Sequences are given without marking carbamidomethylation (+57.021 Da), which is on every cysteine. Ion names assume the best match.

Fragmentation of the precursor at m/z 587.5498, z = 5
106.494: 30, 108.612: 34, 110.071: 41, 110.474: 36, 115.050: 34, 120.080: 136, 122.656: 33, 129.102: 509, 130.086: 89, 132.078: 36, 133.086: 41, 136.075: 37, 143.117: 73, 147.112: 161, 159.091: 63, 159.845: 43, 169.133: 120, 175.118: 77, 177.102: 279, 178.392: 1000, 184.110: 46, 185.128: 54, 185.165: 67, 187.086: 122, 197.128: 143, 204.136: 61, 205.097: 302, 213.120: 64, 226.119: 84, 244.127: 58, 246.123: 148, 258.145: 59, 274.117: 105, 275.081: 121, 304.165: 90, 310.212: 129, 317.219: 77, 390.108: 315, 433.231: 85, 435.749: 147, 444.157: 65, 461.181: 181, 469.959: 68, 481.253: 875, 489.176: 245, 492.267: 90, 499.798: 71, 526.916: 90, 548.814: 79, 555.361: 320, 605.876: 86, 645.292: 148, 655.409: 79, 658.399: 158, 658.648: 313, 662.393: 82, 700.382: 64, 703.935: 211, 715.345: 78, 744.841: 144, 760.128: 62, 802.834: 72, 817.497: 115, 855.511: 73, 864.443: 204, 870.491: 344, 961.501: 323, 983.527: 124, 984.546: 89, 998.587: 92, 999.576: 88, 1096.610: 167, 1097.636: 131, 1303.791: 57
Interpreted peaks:
120.080 immonium F
129.102 y1-H2O
130.086 y1-NH3
147.112 y1
177.102 a2
187.086 b2-H2O
205.097 b2
258.145 y2-H2O
304.165 b3
310.212 internal PVL
435.749 b8++
499.798 y9++
526.916 y24^5
605.876 y11++
655.409 y12++
700.382 b13++
703.935 y13++
870.491 b8
998.587 y9
Assignment: GFVPQKGRSDTLIKPVLVKPEGVLVEK
Estimated confidence: fairly high
Mods: none | Molecular formula: C135H229N35O37 | Precursor error: +0.4 ppm | Matched intensity: 29% | Bond coverage: 9 of 26 | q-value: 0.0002 | Protein's organism: Homo sapiens | Stretches of unproven order: G1-F2, P4-R8, S9-I13, L17-V18, K19-E26

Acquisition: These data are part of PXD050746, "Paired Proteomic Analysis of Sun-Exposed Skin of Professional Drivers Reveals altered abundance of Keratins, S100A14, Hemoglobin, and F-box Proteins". Origin (species): Homo sapiens. The sample: material: facial skin (microdermabrasion sample). Proteins were subjected to digestion with trypsin. Setup: Orbitrap Fusion Lumos, HCD.